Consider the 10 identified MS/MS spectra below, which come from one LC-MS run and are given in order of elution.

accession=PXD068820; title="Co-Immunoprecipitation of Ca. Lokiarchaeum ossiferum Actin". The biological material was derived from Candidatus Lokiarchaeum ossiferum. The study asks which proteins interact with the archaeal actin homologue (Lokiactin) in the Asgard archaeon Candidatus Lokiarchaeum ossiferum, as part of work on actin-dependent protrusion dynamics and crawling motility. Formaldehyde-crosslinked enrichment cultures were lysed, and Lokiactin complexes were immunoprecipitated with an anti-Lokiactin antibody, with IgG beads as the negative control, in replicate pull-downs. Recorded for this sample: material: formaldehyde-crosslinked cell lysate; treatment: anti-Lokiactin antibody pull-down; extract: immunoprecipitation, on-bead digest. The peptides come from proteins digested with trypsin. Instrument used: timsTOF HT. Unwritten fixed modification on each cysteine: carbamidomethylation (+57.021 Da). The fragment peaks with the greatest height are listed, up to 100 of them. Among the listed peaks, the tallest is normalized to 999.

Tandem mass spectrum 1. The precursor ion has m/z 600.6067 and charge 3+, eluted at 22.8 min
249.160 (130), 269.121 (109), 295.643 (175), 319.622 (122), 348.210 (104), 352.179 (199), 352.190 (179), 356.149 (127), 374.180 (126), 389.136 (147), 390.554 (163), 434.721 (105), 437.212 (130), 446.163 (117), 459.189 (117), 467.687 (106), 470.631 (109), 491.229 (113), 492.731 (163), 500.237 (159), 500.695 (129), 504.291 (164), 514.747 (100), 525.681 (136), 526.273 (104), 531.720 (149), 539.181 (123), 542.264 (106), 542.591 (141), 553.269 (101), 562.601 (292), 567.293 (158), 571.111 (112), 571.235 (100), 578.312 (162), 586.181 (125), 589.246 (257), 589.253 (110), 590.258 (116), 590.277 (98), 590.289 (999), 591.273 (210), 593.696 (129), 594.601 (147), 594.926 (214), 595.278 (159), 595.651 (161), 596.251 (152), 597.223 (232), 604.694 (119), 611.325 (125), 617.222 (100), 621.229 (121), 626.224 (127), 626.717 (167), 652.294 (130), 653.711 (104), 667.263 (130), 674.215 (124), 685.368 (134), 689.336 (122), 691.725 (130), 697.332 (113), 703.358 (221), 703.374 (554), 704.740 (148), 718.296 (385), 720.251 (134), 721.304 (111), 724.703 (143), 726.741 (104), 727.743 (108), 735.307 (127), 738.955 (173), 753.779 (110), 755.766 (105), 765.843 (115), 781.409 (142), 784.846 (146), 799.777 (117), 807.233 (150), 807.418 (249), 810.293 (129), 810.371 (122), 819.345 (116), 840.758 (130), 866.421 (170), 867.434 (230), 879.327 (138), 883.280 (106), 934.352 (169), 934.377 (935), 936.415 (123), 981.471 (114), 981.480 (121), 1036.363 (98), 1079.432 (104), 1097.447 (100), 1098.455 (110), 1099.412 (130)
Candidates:
* DRTSEETDYIDDRGK 90%
Chemical formula: C72H114N22O32
Theoretical neutral mass: 1798.7969 Da
Peak labels:
y5	590.289
b8	934.377
y6	703.374
b6	718.296
prec-NH3(3+)	594.926
y6(2+)	352.190
y5(2+)	295.643
y7	866.421
prec-H2O(3+)	594.601
y6-H2O	685.368
b3-NH3	356.149
b7	819.345
y8	981.471
y8(2+)	491.229
b5	589.253
b9 iso1	1098.455
b8(2+)	467.687
b9-H2O	1079.432
b9	1097.447

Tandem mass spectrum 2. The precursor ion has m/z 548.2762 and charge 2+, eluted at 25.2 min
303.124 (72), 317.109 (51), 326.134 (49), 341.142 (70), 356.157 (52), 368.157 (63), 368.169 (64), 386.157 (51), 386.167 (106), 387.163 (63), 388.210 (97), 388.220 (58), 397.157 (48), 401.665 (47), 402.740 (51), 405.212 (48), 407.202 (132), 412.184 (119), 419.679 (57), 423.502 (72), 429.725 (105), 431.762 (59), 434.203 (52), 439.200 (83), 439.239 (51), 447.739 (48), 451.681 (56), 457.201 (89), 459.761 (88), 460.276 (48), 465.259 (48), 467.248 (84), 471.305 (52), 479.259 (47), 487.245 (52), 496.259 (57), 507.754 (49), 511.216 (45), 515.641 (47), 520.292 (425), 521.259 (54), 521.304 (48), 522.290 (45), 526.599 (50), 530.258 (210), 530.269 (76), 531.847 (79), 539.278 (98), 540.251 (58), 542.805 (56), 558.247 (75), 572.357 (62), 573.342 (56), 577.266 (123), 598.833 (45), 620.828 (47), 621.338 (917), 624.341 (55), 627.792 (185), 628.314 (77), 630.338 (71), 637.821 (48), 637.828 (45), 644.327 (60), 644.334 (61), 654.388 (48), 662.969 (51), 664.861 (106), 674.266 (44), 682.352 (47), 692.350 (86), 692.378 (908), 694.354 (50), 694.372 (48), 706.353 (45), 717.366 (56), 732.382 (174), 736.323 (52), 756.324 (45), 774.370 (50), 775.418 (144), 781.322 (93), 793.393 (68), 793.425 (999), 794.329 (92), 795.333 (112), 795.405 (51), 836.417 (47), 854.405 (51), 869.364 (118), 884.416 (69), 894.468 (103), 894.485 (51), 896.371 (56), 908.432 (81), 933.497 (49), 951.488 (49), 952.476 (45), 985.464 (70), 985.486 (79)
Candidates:
* SGGTTATLMTR 99%
Chemical formula: C43H78N14O17S
Theoretical neutral mass: 1094.5390 Da
Peak labels:
y7	793.425
y5	621.338
y6	692.378
y4	520.292
y7-H2O	775.418
y3	407.202
b5-H2O	386.167
y8	894.468
prec-H2O(2+)	539.278
y7-H2O(2+)	388.210
b6-H2O	457.201
y9-H2O(2+)	467.248
b7-H2O	558.247
b4	303.124
y9-H2O	933.497
y9	951.488
y8(2+)	447.739

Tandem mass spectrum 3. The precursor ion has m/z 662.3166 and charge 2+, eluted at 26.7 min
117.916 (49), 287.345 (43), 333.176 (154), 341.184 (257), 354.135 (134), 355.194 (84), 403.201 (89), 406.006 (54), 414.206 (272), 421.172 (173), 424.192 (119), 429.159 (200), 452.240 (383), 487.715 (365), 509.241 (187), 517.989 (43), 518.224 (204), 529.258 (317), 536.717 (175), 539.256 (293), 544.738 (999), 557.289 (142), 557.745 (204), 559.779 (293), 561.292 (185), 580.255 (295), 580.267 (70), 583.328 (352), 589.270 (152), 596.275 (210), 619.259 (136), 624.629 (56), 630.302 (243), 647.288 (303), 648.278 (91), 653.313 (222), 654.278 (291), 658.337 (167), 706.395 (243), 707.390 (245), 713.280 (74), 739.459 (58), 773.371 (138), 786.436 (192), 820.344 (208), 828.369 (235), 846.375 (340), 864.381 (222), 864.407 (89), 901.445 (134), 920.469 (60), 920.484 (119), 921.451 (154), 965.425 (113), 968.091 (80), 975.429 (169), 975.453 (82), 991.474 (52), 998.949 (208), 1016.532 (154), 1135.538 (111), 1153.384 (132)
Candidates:
* STGLTSESIDGEK 90%
Chemical formula: C53H90N14O25
Theoretical neutral mass: 1322.6202 Da
Peak labels:
y8-H2O	846.375
b6-H2O	529.258
b4-H2O	341.184
y6-H2O	630.302
prec-H2O(2+)	653.313
y5	561.292
y3	333.176
y8-NH3(2+)	424.192
y9	965.425
y11	1135.538
y8	864.407
b10	991.474

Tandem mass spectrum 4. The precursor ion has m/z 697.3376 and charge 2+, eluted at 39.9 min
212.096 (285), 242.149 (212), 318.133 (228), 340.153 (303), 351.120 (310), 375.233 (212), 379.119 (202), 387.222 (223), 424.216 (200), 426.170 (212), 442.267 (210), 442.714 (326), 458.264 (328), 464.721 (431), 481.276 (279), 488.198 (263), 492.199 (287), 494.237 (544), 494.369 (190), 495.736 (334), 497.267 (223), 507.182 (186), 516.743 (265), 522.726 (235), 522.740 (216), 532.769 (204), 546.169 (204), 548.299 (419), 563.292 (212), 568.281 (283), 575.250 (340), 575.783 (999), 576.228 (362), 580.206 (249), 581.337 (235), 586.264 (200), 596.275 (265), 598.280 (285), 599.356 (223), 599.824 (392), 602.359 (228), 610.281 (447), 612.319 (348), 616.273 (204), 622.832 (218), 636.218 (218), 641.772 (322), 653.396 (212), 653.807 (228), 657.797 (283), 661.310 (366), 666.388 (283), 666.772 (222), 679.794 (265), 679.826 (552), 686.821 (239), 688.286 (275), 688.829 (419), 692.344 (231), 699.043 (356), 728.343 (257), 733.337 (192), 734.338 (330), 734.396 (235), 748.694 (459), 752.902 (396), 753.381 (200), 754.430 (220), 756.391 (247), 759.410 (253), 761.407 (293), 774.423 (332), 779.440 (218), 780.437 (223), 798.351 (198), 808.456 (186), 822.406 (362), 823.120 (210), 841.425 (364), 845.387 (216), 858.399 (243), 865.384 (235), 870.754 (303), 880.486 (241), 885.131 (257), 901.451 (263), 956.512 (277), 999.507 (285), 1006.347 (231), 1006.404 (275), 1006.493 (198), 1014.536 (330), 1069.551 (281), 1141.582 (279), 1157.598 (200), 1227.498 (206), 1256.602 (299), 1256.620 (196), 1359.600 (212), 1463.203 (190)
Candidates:
* HDQIFSLENYK 90%
Chemical formula: C63H92N16O20
Theoretical neutral mass: 1392.6674 Da
Peak labels:
b4	494.237
prec-NH3(2+)	688.829
b7	841.425
y9	1141.582
b6	728.343
y3	424.216
y6	753.381
y10	1256.620

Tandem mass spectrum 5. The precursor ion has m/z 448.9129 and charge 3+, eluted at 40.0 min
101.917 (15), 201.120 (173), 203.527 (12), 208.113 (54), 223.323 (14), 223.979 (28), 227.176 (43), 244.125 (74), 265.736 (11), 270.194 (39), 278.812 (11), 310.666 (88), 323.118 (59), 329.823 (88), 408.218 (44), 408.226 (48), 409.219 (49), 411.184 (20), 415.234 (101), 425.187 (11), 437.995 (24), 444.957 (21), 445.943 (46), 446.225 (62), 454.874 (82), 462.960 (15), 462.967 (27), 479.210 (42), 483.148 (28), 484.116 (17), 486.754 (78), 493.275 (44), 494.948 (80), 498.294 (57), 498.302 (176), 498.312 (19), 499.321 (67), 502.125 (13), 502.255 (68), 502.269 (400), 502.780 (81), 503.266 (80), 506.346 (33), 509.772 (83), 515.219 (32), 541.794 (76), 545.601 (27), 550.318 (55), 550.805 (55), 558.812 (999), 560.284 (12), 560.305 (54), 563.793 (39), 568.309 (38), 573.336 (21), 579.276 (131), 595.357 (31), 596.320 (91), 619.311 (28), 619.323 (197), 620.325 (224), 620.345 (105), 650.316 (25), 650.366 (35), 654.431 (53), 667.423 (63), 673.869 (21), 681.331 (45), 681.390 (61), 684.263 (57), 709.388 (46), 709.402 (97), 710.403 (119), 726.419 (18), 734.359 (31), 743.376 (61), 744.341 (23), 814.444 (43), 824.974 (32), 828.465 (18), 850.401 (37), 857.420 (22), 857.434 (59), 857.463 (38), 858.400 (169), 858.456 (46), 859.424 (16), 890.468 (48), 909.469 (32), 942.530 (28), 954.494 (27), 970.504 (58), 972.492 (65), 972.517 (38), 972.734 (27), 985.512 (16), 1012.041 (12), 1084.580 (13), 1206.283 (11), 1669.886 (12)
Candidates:
* DLLLRDPNFNK 95%
Chemical formula: C60H97N17O18
Theoretical neutral mass: 1343.7197 Da
Peak labels:
y9(2+)	558.812
y8(2+)	502.269
y5	619.323
internal LLRD	498.302
a2	201.120
y2-NH3	244.125
y3	408.226
b6-NH3	709.388
y6	734.359
b6	726.419
y8-H2O	985.512
b9	1084.580

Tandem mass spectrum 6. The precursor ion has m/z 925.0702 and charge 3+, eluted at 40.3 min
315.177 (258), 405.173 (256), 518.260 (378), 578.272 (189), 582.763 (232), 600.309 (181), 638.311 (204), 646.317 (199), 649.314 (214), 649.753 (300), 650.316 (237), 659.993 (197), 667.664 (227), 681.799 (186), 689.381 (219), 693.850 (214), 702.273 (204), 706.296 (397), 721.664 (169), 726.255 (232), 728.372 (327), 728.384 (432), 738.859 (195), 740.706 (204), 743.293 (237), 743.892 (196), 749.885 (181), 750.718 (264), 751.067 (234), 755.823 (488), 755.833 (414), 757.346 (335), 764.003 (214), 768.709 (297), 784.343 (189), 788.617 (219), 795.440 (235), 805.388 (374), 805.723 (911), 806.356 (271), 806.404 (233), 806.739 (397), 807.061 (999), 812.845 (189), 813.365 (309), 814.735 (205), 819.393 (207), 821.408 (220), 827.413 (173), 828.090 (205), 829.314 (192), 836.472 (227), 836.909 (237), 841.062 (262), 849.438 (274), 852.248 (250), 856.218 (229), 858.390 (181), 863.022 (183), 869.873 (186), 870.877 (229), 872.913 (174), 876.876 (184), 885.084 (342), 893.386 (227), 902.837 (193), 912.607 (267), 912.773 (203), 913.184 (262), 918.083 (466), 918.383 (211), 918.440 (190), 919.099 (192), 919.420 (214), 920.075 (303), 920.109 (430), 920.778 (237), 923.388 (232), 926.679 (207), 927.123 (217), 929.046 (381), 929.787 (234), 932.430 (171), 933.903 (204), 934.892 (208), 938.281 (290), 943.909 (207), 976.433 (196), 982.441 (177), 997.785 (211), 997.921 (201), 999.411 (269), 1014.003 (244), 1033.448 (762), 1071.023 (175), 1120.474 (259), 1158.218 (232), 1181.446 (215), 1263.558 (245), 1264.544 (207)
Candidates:
* NDGDSNHENAPFLVTEGSQDQLDDR 90%
Chemical formula: C112H169N35O48
Theoretical neutral mass: 2772.1859 Da
Peak labels:
y9	1033.448
b14(2+)	755.833
b13(2+)	706.296
y4	518.260
b12(2+)	649.753
b15(2+)	806.356
y3	405.173
y11	1263.558
b16(2+)	870.877
b18-H2O(2+)	933.903
b19-H2O(2+)	997.921
y5	646.317
y8	976.433

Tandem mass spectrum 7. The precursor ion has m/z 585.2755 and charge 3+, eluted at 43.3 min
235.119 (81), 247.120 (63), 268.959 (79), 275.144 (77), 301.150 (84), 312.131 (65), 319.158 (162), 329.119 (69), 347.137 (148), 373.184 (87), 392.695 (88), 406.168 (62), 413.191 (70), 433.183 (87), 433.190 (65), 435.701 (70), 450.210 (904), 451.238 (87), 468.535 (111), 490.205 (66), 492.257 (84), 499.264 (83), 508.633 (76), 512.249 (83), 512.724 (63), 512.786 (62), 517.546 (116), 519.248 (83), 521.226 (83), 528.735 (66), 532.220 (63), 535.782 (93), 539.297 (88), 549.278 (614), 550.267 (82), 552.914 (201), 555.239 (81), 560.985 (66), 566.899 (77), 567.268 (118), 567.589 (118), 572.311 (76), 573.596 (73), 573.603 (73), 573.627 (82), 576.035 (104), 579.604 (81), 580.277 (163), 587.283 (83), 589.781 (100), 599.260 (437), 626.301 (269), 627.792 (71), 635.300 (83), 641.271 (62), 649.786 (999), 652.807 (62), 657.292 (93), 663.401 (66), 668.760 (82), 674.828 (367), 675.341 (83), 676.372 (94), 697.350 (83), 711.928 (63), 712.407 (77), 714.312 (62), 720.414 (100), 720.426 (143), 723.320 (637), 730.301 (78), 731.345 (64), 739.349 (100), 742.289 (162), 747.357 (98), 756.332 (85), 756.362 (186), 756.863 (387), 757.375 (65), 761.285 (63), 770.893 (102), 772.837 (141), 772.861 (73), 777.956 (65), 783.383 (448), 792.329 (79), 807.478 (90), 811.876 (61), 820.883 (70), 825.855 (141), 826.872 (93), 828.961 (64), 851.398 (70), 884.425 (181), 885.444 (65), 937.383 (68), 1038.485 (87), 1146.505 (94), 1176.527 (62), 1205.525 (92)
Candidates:
* NQYPHVMTSFVMGSR 99%
Chemical formula: C76H116N22O22S2
Theoretical neutral mass: 1752.8076 Da
Peak labels:
y4	450.210
y5	549.278
y7	783.383
y12(2+)	674.828
y11(2+)	626.301
y13(2+)	756.362
y8	884.425
b6	739.349
y13-H2O(2+)	747.357
b10	1205.525
y4-NH3	433.183
b9-NH3(2+)	521.226
prec-NH3(3+)	579.604
y5(2+)	275.144
b7(2+)	435.701
b5-NH3(2+)	312.131
b3	406.168
b11(2+)	652.807
y14-NH3(2+)	811.876

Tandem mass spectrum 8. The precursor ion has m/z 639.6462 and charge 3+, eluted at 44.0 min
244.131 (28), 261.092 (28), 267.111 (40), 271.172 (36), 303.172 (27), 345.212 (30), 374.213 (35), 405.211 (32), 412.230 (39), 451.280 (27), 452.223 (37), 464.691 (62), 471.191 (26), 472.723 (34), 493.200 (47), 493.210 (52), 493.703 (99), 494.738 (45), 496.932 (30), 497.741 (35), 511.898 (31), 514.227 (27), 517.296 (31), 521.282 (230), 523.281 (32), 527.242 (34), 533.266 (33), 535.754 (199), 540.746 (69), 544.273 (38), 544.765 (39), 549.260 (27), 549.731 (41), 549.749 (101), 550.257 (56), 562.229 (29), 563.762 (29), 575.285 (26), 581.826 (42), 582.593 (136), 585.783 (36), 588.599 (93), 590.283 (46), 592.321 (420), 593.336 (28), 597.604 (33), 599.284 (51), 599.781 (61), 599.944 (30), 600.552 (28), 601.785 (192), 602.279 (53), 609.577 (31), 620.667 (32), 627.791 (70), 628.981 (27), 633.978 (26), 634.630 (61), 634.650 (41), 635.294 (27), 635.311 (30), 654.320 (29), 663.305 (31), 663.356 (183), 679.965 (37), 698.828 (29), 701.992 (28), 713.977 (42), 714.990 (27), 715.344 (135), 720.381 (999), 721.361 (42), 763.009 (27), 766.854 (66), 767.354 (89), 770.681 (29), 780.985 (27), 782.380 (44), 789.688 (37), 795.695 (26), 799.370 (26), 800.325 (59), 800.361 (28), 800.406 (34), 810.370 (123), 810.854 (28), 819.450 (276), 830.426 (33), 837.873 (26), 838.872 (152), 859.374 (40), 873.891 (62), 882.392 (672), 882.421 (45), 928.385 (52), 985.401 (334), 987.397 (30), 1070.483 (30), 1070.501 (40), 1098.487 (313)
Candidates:
* MESEHSVGAGLVGAAFAGAR 99%
Chemical formula: C81H129N25O27S
Theoretical neutral mass: 1915.9210 Da
Peak labels:
y8	720.381
y6	592.321
b10	985.401
b11	1098.487
y9	819.450
y5	521.282
y7	663.356
b11(2+)	549.749
b13(2+)	627.791
b11-H2O(2+)	540.746
b9(2+)	464.691
b12(2+) iso1	599.781
b7	800.325
b10(2+)	493.210
b9	928.385
b12(2+)	599.284
b12-H2O(2+)	590.283
internal EH	267.111
y4	374.213
b14(2+)	663.305
b15(2+)	698.828
internal SVG	244.131
b2	261.092
y3	303.172
y6-NH3	575.285
prec-NH3(3+)	633.978

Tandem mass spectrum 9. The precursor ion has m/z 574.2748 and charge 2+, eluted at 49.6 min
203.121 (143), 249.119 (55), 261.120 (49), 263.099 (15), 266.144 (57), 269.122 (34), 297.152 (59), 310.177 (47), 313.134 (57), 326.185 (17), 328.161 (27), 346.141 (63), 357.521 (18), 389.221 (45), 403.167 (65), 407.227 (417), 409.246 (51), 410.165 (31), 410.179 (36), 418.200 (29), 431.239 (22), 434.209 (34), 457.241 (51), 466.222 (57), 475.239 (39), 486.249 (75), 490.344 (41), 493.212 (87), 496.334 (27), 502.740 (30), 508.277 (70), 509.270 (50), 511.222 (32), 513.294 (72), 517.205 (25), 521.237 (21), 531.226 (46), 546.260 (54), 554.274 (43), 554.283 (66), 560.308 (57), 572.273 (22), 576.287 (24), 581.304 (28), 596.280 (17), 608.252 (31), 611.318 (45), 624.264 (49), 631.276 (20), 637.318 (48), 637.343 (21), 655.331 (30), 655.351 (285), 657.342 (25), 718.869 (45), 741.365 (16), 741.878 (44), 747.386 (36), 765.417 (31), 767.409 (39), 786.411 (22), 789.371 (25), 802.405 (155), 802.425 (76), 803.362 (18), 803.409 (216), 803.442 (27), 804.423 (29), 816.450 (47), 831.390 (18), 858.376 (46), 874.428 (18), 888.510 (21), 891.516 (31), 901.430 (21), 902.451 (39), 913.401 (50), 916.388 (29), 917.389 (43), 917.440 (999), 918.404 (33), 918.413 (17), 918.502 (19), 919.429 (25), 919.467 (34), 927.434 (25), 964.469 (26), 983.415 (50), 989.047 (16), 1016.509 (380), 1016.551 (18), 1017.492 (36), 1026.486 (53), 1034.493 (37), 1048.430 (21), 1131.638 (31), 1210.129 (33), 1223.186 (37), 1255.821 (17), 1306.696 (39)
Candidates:
* MVDFFTPYK 99%
Chemical formula: C56H78N10O14S
Theoretical neutral mass: 1146.5420 Da
Peak labels:
y7	917.440
y3	407.227
y8	1016.509
y5	655.351
y6	802.405
a2	203.121
b4	493.212
y4	508.277
b3	346.141
b8-H2O	983.415
y2	310.177
y3-H2O	389.221
internal DFFT	511.222
y5-H2O	637.343

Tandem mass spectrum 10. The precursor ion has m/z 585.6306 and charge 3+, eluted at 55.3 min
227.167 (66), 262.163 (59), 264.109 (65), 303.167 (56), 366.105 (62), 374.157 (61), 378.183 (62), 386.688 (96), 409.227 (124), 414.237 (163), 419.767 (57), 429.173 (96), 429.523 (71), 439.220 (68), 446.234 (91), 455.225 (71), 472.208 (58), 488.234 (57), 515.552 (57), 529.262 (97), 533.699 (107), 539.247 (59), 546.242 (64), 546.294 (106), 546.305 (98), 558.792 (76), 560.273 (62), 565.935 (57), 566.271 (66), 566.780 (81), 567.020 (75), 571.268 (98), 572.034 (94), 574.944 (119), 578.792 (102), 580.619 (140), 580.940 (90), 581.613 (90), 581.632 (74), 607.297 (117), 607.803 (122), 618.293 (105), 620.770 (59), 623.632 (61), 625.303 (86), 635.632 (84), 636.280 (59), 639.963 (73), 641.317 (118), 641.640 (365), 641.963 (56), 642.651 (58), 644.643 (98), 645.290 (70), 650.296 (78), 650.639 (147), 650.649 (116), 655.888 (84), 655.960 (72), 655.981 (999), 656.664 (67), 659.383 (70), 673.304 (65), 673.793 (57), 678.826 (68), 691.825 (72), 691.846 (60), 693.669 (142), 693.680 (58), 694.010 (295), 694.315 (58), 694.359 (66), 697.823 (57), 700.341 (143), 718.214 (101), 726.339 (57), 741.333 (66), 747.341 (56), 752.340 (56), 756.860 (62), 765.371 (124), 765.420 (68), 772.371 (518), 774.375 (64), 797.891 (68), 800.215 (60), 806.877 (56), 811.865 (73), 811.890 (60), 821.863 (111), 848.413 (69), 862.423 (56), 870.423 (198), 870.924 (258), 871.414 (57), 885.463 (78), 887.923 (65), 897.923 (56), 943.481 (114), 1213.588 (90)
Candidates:
* LLEWGVDGIFTDHPR 99%
Chemical formula: C81H119N21O23
Theoretical neutral mass: 1753.8788 Da
Peak labels:
y6	772.371
b8	870.423
y12(2+)	700.341
y3	409.227
y11(2+) iso1	607.803
y11(2+)	607.297
y10(2+)	578.792
y9(2+)	529.262
y6(2+)	386.688
y11	1213.588
y5	625.303
y7	885.463
y12-NH3(2+)	691.825
y6-NH3(2+)	378.183